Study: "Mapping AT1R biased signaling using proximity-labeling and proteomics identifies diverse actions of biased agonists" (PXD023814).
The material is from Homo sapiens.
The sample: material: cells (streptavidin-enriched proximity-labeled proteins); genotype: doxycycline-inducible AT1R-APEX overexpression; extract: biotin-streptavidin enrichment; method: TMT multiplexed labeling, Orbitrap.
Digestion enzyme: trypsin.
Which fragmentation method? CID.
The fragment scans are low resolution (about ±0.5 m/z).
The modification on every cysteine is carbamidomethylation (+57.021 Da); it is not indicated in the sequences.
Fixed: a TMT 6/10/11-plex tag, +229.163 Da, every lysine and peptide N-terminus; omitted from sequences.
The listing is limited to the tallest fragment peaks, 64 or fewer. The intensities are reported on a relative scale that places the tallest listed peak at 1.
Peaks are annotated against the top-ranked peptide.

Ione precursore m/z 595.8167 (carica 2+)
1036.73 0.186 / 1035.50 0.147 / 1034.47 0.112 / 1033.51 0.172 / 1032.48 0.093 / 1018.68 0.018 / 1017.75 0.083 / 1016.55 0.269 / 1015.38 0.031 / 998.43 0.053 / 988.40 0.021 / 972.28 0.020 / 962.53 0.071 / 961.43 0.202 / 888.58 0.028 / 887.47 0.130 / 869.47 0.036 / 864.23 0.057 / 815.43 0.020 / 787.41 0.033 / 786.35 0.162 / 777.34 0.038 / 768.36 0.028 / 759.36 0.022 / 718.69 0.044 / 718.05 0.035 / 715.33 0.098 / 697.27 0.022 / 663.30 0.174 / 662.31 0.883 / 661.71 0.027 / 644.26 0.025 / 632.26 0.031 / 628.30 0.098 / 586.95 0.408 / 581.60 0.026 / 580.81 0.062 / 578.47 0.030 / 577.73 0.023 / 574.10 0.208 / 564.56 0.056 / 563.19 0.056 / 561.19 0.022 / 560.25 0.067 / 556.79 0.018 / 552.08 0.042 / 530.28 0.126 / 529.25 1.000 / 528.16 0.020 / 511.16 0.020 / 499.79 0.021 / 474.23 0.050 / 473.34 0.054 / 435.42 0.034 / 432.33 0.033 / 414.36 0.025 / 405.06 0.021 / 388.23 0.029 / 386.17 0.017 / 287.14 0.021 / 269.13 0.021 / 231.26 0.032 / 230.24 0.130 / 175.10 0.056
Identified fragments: 175.10 y1 +R | 405.06 y3 +TE | 563.19 y5 +SA | 662.31 y6 +V | 777.34 y7 +D | 414.36 b2 +PS | 529.25 b3 +D | 628.30 b4 +V | 715.33 b5 +S | 786.35 b6 +A | 887.47 b7 +T | 1016.55 b8 +E | 287.14 y2-NH3 | 388.23 y3-NH3 | 644.26 y6-H2O | 759.36 y7-H2O | 511.16 b3-H2O | 697.27 b5-H2O | 768.36 b6-H2O | 869.47 b7-H2O | 998.43 b8-H2O | 386.17 a2 | 586.95 p-H2O^2 | 530.28 b3+i | 663.30 y6+i | 787.41 b6+i | 888.58 b7+i | 1017.75 b8+i
Call: PSDVSATER
Conf.: near certain, 99%
Modifications: only the fixed ones | Formula: C46[13C]4H84N13[15N]O19 | Monoisotopic mass: 1189.6142 Da | Cleavages seen: 7 of 8 | Species: Homo sapiens